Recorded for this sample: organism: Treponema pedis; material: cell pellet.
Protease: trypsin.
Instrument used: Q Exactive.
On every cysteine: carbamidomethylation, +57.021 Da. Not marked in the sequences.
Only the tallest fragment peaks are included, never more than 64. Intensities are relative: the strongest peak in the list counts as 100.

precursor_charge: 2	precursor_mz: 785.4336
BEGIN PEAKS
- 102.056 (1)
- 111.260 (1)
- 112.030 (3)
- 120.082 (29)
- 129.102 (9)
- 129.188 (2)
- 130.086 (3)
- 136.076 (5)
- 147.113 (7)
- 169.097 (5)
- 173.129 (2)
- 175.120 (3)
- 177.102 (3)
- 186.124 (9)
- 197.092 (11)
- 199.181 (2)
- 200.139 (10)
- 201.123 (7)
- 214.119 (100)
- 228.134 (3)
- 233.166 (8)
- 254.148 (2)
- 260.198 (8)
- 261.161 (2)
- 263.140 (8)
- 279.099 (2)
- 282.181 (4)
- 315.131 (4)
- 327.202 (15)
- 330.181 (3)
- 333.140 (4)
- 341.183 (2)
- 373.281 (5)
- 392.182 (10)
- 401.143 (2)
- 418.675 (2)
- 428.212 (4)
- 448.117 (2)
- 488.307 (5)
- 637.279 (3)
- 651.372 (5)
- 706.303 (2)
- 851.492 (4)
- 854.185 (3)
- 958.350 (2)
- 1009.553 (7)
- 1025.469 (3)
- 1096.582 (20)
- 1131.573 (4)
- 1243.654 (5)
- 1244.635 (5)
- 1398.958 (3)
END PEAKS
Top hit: VNLFSSASIYDILK - 0.99
Mods: none
Precursor neutral mass: 1568.853 Da
Peaks accounted for: 120.082: imm. F, 129.102: y1-H2O, 130.086: y1-NH3, 136.076: imm. Y, 147.113: y1, 173.129: internal SI-CO, 186.124: a2, 197.092: b2-NH3, 200.139: internal NL-CO, 201.123: internal SI, 214.119: b2, 228.134: internal NL, 233.166: internal LF-CO, 260.198: y2, 261.161: internal LF, 279.099: internal YD, 327.202: b3, 333.140: internal SSAS, 373.281: y3, 392.182: internal IYD, 488.307: y4, 651.372: y5, 851.492: y7, 1009.553: y9, 1096.582: y10, 1243.654: y11